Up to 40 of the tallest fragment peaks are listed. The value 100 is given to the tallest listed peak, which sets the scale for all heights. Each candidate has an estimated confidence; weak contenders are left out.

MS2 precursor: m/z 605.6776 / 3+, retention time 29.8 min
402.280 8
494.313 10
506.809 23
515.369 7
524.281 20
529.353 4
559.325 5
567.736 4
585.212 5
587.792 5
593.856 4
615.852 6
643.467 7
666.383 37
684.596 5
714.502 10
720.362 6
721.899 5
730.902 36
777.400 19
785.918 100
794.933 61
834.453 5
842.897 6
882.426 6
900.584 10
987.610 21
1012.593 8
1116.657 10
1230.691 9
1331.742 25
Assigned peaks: 402.280 y3 +VKR, 515.369 y4 +L, 643.467 y5 +K, 714.502 y6 +A, 900.584 y7 +W, 987.610 y8 +S, 494.313 y8(2+), 1116.657 y9 +E, 1230.691 y10 +N, 615.852 y10(2+), 1331.742 y11 +T, 666.383 y11(2+), 730.902 y12(2+) +E, 794.933 y13(2+) +Q, 721.899 y12-H2O(2+), 785.918 y13-H2O(2+)
Candidate peptides:
1. IIQETNESWAKLVKR (99%)
PTMs: none
Explained intensity: 74%
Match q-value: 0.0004
Measured neutral mass: 1814.011 Da

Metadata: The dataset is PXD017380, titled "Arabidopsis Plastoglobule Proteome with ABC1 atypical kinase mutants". Source organism: Arabidopsis thaliana. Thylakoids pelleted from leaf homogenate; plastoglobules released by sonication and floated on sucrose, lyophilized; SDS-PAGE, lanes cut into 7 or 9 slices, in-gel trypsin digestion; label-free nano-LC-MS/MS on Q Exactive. Recorded for this sample: strain: Col-0; time: 2.5 weeks growth; medium: soil, 16 hour photoperiod. Digestion protease: trypsin. MS used: Q Exactive.